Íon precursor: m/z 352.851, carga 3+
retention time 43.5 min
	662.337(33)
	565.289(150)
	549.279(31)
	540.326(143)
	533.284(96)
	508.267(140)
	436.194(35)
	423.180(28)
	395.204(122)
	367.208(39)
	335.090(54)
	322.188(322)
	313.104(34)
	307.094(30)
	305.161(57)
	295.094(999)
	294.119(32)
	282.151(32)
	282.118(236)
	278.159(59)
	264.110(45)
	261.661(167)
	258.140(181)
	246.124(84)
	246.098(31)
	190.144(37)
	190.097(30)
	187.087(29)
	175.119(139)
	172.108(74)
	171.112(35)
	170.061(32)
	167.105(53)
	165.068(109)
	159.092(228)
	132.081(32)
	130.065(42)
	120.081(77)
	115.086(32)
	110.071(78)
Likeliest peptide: GSHIPGWFR
Est. probability: 0.99
Could also be: -
Modifications: none; Calculated monoisotopic mass: 1055.5301 Da; Backbone bonds with an ion: 6 of 8; Order not shown by the fragments: G1-H3
Peak assignments:
	662.337(33) "y5"
	565.289(150) "y4"
	549.279(31) "b6"
	540.326(143) "none"
	533.284(96) "none"
	508.267(140) "y3"
	436.194(35) "none"
	423.180(28) "none"
	395.204(122) "b4"
	367.208(39) "a4"
	335.090(54) "none"
	322.188(322) "y2"
	313.104(34) "none"
	307.094(30) "none"
	305.161(57) "y2-NH3"
	295.094(999) "none"
	294.119(32) "none"
	282.151(32) "none"
	282.118(236) "b3"
	278.159(59) "none"
	264.110(45) "b3-H2O"
	261.661(167) "none"
	258.140(181) "none"
	246.124(84) "y3-NH3^2"
	246.098(31) "none"
	190.144(37) "none"
	190.097(30) "none"
	187.087(29) "none"
	175.119(139) "y1"
	172.108(74) "none"
	171.112(35) "none"
	170.061(32) "none"
	167.105(53) "none"
	165.068(109) "none"
	159.092(228) "W immonium"
	132.081(32) "none"
	130.065(42) "none"
	120.081(77) "F immonium"
	115.086(32) "none"
	110.071(78) "H immonium"

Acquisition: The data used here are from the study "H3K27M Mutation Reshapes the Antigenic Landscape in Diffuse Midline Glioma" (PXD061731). The origin of the sample is Homo sapiens. The sample: strain: BT245; material: cells; genotype: H3K27M mutant (parental); health: diffuse midline glioma, H3K27-altered; treatment: untreated; medium: tumour stem medium; extract: HLA class I immunoprecipitation (W6/32). There was no protease digestion in this experiment. Mass spectrometer: Orbitrap Exploris 480. Fragmentation method: HCD.